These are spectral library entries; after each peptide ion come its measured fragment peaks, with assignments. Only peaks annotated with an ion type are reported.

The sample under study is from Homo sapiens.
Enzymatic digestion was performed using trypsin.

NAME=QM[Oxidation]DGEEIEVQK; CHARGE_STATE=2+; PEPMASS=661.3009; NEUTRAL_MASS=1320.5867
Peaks
#1 1046.503|0.70 y9
#2 931.473|0.19 y8
#3 874.452|0.23 y7
#4 802.294|0.23 b7-NH3
#5 745.411|0.84 y6
#6 689.215|0.44 b6-NH3
#7 688.228|0.22 b6-H2O
#8 652.297|1.00 parent-H2O(2+)
#9 616.368|0.71 y5
#10 560.164|0.38 b5-NH3
#11 503.280|0.67 y4
#12 431.123|0.24 b4-NH3
#13 374.240|0.31 y3
#14 374.098|0.45 b3-NH3
#15 372.177|0.26 EEI internal
#16 302.100|0.24 DGE internal
#17 284.087|0.16 DGE-H2O internal
#18 275.175|0.13 y2
#19 259.072|0.23 b2-NH3
#20 258.143|0.14 y2-NH3
P(correct): 99%

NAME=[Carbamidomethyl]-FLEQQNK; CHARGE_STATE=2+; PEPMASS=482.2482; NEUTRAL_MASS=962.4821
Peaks
#1 759.399|0.42 y6
#2 742.374|0.06 y6-NH3
#3 741.394|0.03 y6-H2O
#4 646.315|1.00 y5
#5 628.304|0.24 y5-H2O
#6 575.283|0.03 b4
#7 517.271|0.19 y4
#8 500.247|0.22 y4-NH3
#9 499.260|0.16 y4-H2O
#10 447.222|0.05 b3
#11 389.213|0.11 y3
#12 386.164|0.04 EQQ internal
#13 372.188|0.22 y3-NH3
#14 371.200|0.15 y6-H2O(2+)
#15 371.164|0.03 QQN internal
#16 368.154|0.05 EQQ-H2O internal
#17 318.179|0.05 b2
#18 290.185|0.41 a2
#19 261.153|0.07 y2
#20 258.106|0.02 EQ internal
#21 244.126|0.02 y2-NH3
#22 240.097|0.03 EQ-H2O internal
P(correct): 90%

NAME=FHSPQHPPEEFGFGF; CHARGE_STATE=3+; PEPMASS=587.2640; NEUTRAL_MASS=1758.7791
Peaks
#1 1390.606|0.13 b12
#2 798.348|0.16 y14-NH3(2+)
#3 797.856|0.27 b14(2+)
#4 734.342|0.27 b6
#5 695.809|1.00 b12(2+)
#6 658.295|0.19 b11-H2O(2+)
#7 657.283|0.16 PPEEFG internal
#8 597.273|0.12 b5
#9 593.772|0.23 b10(2+)
#10 529.242|0.27 b9(2+)
#11 450.206|0.13 HSPQ internal
#12 372.168|0.23 b3
#13 363.174|0.37 PQH internal
#14 285.134|0.28 b2
#15 223.104|0.12 y2
P(correct): 99%

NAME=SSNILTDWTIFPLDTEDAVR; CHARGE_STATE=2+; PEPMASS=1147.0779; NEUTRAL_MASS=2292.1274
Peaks
#1 1562.789|0.07 y13
#2 1376.701|0.34 y12
#3 1278.642|0.20 b11
#4 1275.670|0.10 y11
#5 1260.631|0.08 b11-H2O
#6 1162.574|0.82 y10
#7 1138.549|0.04 parent-NH3(2+)
#8 1138.075|0.14 parent-H2O(2+)
#9 1131.568|0.18 b10
#10 1114.555|0.13 b10-NH3
#11 1113.557|0.10 b10-H2O
#12 1103.566|0.05 y19(2+)
#13 1018.489|0.14 b9
#14 1015.506|1.00 y9
#15 1001.473|0.19 b9-NH3
#16 1000.473|0.18 b9-H2O
#17 917.441|0.19 b8
#18 901.417|0.05 y8-NH3
#19 900.409|0.05 b8-NH3
#20 899.443|0.03 b8-H2O
#21 805.369|0.08 y7
#22 731.357|0.20 b7
#23 714.330|0.03 b7-NH3
#24 713.351|0.07 b7-H2O
#25 616.329|0.13 b6
#26 599.305|0.05 b6-NH3
#27 598.318|0.09 b6-H2O
#28 515.281|0.28 b5
#29 498.258|0.03 b5-NH3
#30 487.287|0.04 a5
#31 442.266|0.03 NILT internal
#32 402.195|0.18 b4
#33 374.203|0.04 a4
#34 345.227|0.03 y3
#35 289.112|0.06 b3
P(correct): 99%